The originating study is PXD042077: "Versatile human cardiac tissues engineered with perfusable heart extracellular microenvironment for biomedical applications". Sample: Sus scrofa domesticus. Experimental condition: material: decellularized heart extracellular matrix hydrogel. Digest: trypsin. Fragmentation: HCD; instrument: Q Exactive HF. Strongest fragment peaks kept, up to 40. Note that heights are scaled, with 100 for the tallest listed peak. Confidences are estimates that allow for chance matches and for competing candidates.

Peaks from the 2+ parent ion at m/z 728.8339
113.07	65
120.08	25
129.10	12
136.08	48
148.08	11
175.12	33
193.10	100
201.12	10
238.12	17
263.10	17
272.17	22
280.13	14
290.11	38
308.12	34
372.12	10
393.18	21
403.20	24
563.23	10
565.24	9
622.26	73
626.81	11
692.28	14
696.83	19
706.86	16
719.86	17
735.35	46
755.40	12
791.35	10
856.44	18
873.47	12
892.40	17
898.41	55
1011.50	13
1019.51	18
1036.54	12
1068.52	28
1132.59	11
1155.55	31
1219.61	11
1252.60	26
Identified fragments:
m/z 175.12: y1 +R
m/z 565.24: y4 +TC(cam)E
m/z 622.26: y5 +G
m/z 735.35: y6 +L
m/z 898.41: y7 +Y
m/z 1011.50: y8 +L
m/z 1068.52: y9 +G
m/z 1155.55: y10 +S
m/z 1252.60: y11 +P
m/z 626.81: y11 2+
m/z 238.12: b2-CH4SO
m/z 696.83: parent-CH4SO 2+
m/z 136.08: Imm-Y
Matches:
- (cam)-M(ox)PSGLYLGTC(cam)ER | fairly confident
PTMs: carbamidomethylation on the N-terminus, oxidation on M1 and carbamidomethylation on C10
Chemical formula: C60H97N17O21S2
Share of listed intensity explained: 41%
Cleavages seen: 9 of 11